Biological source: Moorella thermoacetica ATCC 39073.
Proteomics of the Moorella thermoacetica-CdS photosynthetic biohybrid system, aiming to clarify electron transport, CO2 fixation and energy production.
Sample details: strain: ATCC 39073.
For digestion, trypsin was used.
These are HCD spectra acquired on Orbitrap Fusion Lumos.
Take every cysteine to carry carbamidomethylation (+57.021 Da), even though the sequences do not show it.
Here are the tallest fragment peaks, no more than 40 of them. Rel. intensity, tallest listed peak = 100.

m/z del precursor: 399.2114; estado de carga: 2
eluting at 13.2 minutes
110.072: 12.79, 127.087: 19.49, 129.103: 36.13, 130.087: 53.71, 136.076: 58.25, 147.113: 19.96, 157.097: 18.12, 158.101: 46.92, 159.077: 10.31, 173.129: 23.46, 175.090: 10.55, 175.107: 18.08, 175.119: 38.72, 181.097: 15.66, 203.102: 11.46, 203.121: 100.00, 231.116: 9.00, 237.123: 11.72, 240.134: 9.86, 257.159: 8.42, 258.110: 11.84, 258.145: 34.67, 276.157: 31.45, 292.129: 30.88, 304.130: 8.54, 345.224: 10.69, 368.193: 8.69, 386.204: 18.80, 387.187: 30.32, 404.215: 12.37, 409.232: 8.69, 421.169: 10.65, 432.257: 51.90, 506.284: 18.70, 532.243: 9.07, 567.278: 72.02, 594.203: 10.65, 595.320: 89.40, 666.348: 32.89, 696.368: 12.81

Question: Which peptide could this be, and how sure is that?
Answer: TTYSAVR
Posterior probability: 0.99

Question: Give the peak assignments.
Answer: Y immonium 136.08, a2 175.11, y1 175.12, b2 203.10, int(SAV-18) 240.13, y2-17 257.16, int(SAV) 258.15, y3 345.22, y4 432.26, y5 595.32, y6 696.37

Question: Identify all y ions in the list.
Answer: y1, y3, y4, y5 and y6.